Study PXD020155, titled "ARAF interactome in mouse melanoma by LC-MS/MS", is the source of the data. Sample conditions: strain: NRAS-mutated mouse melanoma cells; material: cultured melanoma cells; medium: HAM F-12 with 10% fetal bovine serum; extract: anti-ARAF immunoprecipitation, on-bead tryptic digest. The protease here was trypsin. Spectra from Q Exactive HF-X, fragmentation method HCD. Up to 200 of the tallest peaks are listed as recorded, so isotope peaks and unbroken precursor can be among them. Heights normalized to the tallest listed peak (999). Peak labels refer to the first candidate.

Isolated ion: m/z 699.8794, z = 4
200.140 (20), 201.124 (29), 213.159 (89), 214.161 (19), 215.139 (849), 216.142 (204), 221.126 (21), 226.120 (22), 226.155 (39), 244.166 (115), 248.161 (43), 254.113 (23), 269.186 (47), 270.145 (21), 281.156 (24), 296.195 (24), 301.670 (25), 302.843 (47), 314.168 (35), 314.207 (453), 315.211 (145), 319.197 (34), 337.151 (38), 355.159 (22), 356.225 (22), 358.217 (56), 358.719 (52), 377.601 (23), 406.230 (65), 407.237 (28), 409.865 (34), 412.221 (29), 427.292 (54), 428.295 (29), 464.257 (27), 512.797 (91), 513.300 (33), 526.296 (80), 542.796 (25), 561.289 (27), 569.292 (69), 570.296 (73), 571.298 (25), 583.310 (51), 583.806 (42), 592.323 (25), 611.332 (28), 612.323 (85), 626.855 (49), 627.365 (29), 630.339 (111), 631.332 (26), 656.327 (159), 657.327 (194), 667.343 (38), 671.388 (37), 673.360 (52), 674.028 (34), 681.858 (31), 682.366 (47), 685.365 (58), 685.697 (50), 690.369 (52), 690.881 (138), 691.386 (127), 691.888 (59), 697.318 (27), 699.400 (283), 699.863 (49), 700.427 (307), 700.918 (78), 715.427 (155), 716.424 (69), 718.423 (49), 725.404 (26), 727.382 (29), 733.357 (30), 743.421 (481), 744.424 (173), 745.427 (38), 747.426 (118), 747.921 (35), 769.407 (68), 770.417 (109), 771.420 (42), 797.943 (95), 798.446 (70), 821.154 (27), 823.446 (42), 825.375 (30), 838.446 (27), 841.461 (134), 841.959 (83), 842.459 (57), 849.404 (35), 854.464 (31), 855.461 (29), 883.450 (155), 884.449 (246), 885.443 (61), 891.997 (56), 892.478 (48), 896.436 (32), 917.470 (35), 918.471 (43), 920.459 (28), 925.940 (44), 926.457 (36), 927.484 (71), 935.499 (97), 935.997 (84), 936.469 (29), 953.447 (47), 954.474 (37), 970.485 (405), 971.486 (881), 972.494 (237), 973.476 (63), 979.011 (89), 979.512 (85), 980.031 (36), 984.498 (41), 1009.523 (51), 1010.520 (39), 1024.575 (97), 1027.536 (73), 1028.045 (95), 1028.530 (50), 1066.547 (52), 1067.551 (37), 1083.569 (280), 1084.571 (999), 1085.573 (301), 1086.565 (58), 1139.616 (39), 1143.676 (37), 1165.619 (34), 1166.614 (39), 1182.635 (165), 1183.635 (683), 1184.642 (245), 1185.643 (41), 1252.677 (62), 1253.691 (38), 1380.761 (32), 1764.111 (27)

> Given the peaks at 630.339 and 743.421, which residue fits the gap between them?
The spacing of 113.082 matches leucine or isoleucine (L/I), whose residue mass is 113.084.

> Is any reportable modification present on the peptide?
The answer is no.

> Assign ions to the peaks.
int(APG) 226.120; y2-H2O 226.155; y2 244.166; int(APT) 270.145; y4-NH3 412.221; b9++ 464.257; y10++ 512.797; y10++ M+1 513.300; y5 526.296; int(PTLPSS) 583.310; b6-H2O 612.323; y12++ 626.855; b6 630.339; y13-NH3++ 682.366; y20+++ 685.365; y20+++ M+1 685.697; y13++ 690.881; y13++ M+1 691.386; y13++ M+2 691.888; a7 715.427; a7 M+1 716.424; b7-H2O 725.404; b7 743.421; b7 M+1 744.424; b7 M+2 745.427; y14++ 747.426; y14++ M+1 747.921; y15++ 797.943; y15++ M+1 798.446; b8-NH3 823.446; y16++ 841.461; y16++ M+1 841.959; y16++ M+2 842.459; y17++ 891.997; b9 927.484; y18++ 935.499; y18++ M+1 935.997; y19++ 979.011; y19++ M+1 979.512; y10 1024.575; y20++ 1027.536; y20++ M+1 1028.045; y11 1139.616; y12 1252.677; y12 M+1 1253.691; y13 1380.761

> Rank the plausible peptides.
1. FGRAPTLPSSTSTLQLDGLTRAPGQPK, confident, 99%

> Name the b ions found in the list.
b6, b7 and b9.